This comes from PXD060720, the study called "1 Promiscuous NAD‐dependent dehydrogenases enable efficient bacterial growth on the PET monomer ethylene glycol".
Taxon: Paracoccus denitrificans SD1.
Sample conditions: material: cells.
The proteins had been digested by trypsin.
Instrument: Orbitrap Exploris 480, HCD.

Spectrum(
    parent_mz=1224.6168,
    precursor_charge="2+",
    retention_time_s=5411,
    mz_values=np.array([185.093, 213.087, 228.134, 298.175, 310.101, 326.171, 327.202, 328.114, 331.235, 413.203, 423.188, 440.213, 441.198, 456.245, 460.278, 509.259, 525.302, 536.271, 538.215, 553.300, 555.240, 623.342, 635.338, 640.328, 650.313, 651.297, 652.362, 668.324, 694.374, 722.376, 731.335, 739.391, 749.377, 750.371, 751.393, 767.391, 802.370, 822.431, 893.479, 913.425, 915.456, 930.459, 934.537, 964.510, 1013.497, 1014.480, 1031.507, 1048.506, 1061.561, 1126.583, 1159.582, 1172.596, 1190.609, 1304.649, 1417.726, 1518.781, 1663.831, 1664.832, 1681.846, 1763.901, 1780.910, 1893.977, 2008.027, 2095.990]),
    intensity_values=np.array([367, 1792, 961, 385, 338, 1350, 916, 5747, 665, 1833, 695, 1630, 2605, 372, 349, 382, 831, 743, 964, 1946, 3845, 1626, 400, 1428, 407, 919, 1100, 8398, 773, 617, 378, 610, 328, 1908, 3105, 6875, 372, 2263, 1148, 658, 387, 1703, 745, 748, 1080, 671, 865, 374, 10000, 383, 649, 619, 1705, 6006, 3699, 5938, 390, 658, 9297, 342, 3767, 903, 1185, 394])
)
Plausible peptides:
1) DPDINLVYTINEPAAAGAYEALK, probability 99%
PTMs: none | Formula: C110H170N26O37 | Calculated mass: 2447.2220 Da | Protein match: Mannose-binding protein / fructose-binding protein / ribose-binding protein (Pden_0505, A1AZC3) | Position in protein: 222-244 | Organism: Paracoccus denitrificans
Peak assignments:
331.235  y3
460.278  y4
623.342  y5
694.374  y6
751.393  y7
822.431  y8
893.479  y9
964.510  y10
1061.561  y11
1190.609  y12
1304.649  y13
1417.726  y14
1518.781  y15
1681.846  y16
1780.910  y17
1893.977  y18
2008.027  y19
213.087  b2
328.114  b3
441.198  b4
555.240  b5
668.324  b6
767.391  b7
930.459  b8
1031.507  b9
1172.596  y12-H2O
1663.831  y16-H2O
1664.832  y16-NH3
1763.901  y17-NH3
310.101  b3-H2O
423.188  b4-H2O
538.215  b5-NH3
650.313  b6-H2O
651.297  b6-NH3
749.377  b7-H2O
750.371  b7-NH3
913.425  b8-NH3
1013.497  b9-H2O
1014.480  b9-NH3
1126.583  b10-H2O
185.093  a2
413.203  a4
640.328  a6
228.134  internal IN
326.171  internal PDI
327.202  internal NLV
440.213  internal PDIN
456.245  internal DINL
553.300  internal PDINL
652.362  internal PDINLV